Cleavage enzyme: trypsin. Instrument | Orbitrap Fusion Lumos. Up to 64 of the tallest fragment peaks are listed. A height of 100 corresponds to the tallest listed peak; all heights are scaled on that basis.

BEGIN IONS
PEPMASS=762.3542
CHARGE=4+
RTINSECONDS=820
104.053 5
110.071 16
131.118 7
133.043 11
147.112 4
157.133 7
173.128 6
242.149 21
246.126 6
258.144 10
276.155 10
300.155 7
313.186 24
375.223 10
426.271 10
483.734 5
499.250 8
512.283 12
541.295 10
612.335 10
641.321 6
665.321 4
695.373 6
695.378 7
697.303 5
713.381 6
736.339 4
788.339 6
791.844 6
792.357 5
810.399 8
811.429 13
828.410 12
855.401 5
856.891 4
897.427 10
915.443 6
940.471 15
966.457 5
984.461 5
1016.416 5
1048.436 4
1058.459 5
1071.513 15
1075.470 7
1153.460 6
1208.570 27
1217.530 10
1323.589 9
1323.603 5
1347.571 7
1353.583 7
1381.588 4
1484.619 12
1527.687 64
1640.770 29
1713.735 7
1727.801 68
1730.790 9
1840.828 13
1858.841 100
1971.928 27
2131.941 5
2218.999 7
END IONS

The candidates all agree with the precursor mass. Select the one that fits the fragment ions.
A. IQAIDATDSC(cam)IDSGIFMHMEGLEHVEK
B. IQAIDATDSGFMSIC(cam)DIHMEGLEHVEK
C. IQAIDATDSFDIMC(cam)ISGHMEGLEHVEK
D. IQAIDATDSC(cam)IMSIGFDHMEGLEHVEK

Answer D: IQAIDATDSC(cam)IMSIGFDHMEGLEHVEK.

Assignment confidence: confident, 99%
Explained peaks: 104.053 (Imm-M) | 110.071 (Imm-H) | 133.043 (Imm-C(cam)) | 147.112 (y1) | 242.149 (b2) | 258.144 (y2-H2O) | 276.155 (y2) | 300.155 (internal AID) | 313.186 (b3) | 375.223 (y3) | 426.271 (b4) | 512.283 (y4) | 541.295 (b5) | 612.335 (b6) | 641.321 (y5) | 695.373 (b7-H2O) | 713.381 (b7) | 810.399 (b8-H2O) | 811.429 (y7) | 828.410 (b8) | 855.401 (y15-H2O^2) | 897.427 (b9-H2O) | 915.443 (b9) | 940.471 (y8) | 1071.513 (y9) | 1075.470 (b10) | 1208.570 (y10) | 1323.603 (y11) | 1527.687 (y13) | 1640.770 (y14) | 1727.801 (y15) | 1840.828 (y16-H2O) | 1858.841 (y16) | 1971.928 (y17) | 2131.941 (y18) | 2218.999 (y19)